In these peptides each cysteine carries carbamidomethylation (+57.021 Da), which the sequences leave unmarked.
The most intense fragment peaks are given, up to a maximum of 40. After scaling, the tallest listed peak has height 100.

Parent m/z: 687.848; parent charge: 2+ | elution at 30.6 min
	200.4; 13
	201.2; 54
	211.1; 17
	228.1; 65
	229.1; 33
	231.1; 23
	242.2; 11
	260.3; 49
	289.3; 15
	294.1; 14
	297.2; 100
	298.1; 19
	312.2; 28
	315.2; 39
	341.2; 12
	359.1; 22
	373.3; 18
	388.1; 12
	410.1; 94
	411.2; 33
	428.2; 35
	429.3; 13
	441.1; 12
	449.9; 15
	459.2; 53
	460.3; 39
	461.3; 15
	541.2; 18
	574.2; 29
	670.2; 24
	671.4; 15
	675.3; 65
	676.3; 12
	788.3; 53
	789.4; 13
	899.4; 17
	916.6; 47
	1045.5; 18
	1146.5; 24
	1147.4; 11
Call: EVTEQLTDAVNR
P(correct): 99%
Monoisotopic mass: 1373.6787 Da | Intensity explained: 41% | Order not fixed by the main ion series: E1-V2, D8-A9, N11-R12
Ions assigned:
675.3 → y(6)
201.2 → a(2)
788.3 → y(7)
459.2 → y(4) or b(4)
916.6 → y(8)
574.2 → y(5)
312.2 → b(3)-H2O
1146.5 → y(10)
1045.5 → y(9)
211.1 → b(2)-H2O
899.4 → b(8)-NH3
449.9 → y(8)-H2O++
289.3 → y(2)
789.4 → y(7) M+1
676.3 → y(6) M+1
441.1 → b(4)-H2O
388.1 → y(3)
1147.4 → y(10) M+1

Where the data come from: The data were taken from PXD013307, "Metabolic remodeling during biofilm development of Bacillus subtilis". The sample originates from Bacillus subtilis subsp. subtilis NCIB 3610 = ATCC 6051 = DSM 10. Digestion enzyme: trypsin. The spectra were recorded with HCD fragmentation. Expect fragment mass errors of up to 0.5 m/z.